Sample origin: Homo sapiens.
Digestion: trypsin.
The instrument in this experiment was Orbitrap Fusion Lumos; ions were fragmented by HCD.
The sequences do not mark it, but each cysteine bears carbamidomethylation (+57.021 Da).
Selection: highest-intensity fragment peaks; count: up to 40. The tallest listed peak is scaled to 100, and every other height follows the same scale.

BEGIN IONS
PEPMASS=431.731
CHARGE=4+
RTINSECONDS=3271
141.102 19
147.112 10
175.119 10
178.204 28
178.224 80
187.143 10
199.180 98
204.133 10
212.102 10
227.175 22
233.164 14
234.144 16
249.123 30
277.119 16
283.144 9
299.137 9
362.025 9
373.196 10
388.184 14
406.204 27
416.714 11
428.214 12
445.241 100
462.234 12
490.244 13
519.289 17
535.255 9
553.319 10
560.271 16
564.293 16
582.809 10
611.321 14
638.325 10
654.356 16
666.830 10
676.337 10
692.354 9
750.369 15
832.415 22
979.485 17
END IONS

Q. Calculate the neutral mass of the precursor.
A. First m/z − 1.00728, then × 4: 1722.895 Da.

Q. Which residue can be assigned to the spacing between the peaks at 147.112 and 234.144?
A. The gap amounts to 87.032; the matching residue is serine (S) at residue mass 87.032.

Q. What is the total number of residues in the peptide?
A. Peptide length = 14 residues.

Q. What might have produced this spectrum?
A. LIFEK(+114.04)FSGKDPNSK [confident, 99%]

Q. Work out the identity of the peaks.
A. 147.112 -> y1 | 234.144 -> y2 | 445.241 -> y4 | 560.271 -> y5 | 373.196 -> y7++ | 832.415 -> y8 | 416.714 -> y8++ | 979.485 -> y9 | 490.244 -> y9++ | 611.321 -> y10++ | 227.175 -> b2 | 428.214 -> y4-NH3 | 666.830 -> y11-H2O++ | 199.180 -> a2 | 212.102 -> int(PN) | 249.123 -> int(FE-CO) | 277.119 -> int(FE) | 299.137 -> int(PNS) | 388.184 -> int(SGKD)

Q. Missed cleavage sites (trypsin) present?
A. Missed after K9; count 1.